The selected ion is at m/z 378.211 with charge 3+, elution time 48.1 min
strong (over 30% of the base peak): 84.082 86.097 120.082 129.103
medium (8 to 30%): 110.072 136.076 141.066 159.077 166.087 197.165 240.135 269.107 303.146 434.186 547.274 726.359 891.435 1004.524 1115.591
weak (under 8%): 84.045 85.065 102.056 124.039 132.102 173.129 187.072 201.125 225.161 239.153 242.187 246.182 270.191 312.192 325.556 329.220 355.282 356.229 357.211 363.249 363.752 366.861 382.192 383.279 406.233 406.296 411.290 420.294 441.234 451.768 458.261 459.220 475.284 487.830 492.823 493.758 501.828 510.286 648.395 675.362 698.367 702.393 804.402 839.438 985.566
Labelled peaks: 166.09 is y1; 303.15 is y2; 434.19 is y3; 547.27 is y4; 675.36 is y5; 804.40 is y6; 891.44 is y7; 1004.52 is y8; 242.19 is b2; 329.22 is b3; 458.26 is b4; 493.76 is y8-18(2+); 225.16 is b2-17; 312.19 is b3-17; 441.23 is b4-17; 382.19 is int IMH; 510.29 is int KIMH; 84.05 is imm(E-18); 84.08 is imm(K-17); 86.10 is imm(L/I); 102.06 is imm(E); 110.07 is imm(H); 120.08 is imm(F)
Proposed peptides:
- KLSEKIMHF: almost certain
Modifications: none
Molecular formula: C52H85N13O13S
Share of listed intensity explained: 56%
Bonds covered: 8 of 8
Species: Homo sapiens
Observed mass: 1131.611 Da

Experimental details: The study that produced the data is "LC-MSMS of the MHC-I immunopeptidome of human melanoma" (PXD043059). The material is from Homo sapiens. Sample conditions: extract: MHC class I immunoprecipitated peptides. The samples were not digested with a protease. Data were collected on orbitrap.